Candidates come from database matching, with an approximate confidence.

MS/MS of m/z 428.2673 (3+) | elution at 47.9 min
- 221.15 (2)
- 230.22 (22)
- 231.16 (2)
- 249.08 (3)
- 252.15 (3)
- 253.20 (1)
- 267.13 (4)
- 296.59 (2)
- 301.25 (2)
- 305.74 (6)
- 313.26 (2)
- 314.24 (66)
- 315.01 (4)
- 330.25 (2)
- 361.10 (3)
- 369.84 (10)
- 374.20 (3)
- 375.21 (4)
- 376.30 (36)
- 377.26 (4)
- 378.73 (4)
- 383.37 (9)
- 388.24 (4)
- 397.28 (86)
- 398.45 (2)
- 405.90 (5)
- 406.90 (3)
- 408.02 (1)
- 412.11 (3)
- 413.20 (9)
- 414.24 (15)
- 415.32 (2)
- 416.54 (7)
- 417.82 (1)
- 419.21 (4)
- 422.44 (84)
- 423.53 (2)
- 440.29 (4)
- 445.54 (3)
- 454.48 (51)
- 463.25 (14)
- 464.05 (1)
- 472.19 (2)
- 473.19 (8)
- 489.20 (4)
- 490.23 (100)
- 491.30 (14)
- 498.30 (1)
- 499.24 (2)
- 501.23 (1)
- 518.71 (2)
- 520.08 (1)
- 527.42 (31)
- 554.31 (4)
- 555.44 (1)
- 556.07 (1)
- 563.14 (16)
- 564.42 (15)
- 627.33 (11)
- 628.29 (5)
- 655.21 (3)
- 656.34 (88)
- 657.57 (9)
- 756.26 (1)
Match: [TMT6plex]-ALIEHNK[TMT6plex]
Posterior probability: 99%
Modifications: a TMT 6/10/11-plex tag on the N-terminus and a TMT 6/10/11-plex tag on K7
Theoretical neutral mass: 1281.7811 Da
Share of listed intensity explained: 75%
Bonds covered: 6 of 6
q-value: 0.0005
Precursor neutral mass: 1281.780 Da
Order taken from the database: none
Peak assignments: y2 490.23, b4 656.34, b5 2+ 397.28, prec-H2O 3+ 422.44, y3 2+ 314.24, b6 2+ 454.48, y1 376.30, b3 527.42, b2 414.24, y2 13C 491.30, y3 627.33, y4-H2O 2+ 369.84, y3 13C 628.29, y4 2+ 378.73, y1 13C 377.26, b1 301.25, b2 13C 415.32

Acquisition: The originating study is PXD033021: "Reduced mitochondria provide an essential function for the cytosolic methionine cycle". The sample under study is from Paratrimastix pyriformis. The sample: material: cells; tmt channels: differential centrifugation subcellular fractions (LOPIT). Proteins were cut into peptides with trypsin. Setup: Orbitrap Fusion, CID. Fragment m/z values are accurate only to about 0.5.